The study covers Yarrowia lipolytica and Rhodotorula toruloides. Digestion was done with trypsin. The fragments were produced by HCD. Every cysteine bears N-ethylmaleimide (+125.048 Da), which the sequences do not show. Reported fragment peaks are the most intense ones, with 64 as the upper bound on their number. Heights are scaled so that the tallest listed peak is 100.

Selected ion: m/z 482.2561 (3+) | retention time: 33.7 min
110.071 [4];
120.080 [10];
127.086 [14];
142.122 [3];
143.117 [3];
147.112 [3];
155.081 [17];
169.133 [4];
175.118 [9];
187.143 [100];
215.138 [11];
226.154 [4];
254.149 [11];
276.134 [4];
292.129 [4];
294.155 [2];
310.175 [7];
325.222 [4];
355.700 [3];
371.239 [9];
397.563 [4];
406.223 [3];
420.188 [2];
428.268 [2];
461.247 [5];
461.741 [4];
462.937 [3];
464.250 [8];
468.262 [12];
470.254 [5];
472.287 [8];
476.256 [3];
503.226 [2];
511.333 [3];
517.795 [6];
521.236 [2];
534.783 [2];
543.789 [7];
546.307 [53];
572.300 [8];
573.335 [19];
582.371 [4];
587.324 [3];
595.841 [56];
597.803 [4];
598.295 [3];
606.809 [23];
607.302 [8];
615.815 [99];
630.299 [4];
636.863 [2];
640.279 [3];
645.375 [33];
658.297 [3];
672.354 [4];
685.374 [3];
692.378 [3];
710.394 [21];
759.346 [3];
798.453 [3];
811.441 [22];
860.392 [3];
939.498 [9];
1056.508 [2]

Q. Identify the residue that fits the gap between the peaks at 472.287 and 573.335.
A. The gap amounts to 101.048; the matching residue is threonine (T) at residue mass 101.048.

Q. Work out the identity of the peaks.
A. 175.118 = y1 +R; 371.239 = y3 +PV; 472.287 = y4 +T; 573.335 = y5 +T; 710.394 = y6 +H; 355.700 = y6(2+); 811.441 = y7 +T; 406.223 = y7(2+); 939.498 = y8 +Q; 470.254 = y8(2+); 543.789 = y9(2+) +F; 572.300 = y10(2+) +G; 615.815 = y11(2+) +S; 672.354 = y12(2+) +I; 215.138 = b2 +TI; 692.378 = y6-18; 461.247 = y8-18(2+); 461.741 = y8-17(2+); 534.783 = y9-18(2+); 606.809 = y11-18(2+); 607.302 = y11-17(2+); 1056.508 = b10-18; 187.143 = a2; 476.256 = precursor-18(3+); 276.134 = internal FQ; 292.129 = internal SGF; 420.188 = internal SGFQ; 110.071 = immonium H; 120.080 = immonium F

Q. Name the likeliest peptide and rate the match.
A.
* TISGFQTHTTPVR	99%

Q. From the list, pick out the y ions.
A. y1, y3, y4, y5, y6, y7, y8, y9, y10, y11 and y12.

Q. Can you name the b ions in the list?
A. b2.

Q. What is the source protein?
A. 26S proteasome regulatory subunit RPN1 (RHTO0S_01e03620g, A0A061ADM6, Rhodotorula toruloides), residues 883 to 895 (other genes whose proteins hold it: 2).

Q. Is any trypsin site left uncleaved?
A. No, none.